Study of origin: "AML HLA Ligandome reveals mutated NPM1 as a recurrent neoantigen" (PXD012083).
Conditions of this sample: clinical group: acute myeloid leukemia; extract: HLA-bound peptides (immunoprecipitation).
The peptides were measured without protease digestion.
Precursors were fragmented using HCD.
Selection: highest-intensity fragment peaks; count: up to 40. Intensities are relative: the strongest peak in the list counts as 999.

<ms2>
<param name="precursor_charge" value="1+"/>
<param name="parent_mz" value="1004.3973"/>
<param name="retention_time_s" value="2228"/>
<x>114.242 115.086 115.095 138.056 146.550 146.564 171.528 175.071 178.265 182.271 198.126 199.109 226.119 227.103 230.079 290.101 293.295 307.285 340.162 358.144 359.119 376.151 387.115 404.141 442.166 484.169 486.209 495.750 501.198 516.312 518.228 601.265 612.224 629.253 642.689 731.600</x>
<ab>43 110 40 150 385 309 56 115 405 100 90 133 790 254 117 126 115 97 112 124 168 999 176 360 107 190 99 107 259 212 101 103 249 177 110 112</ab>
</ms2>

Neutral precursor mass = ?
It comes to 1003.390 Da, via (m/z − 1.00728) × 1.

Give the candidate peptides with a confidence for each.
SSDNPQPEM
Probability: 0.99

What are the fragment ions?
376.151 (y3); 601.265 (y5); 175.071 (b2); 290.101 (b3); 404.141 (b4); 501.198 (b5); 629.253 (b6); 358.144 (y3-H2O); 387.115 (b4-NH3); 484.169 (b5-NH3); 612.224 (b6-NH3); 340.162 (int. NPQ)

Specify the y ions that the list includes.
y3 and y5.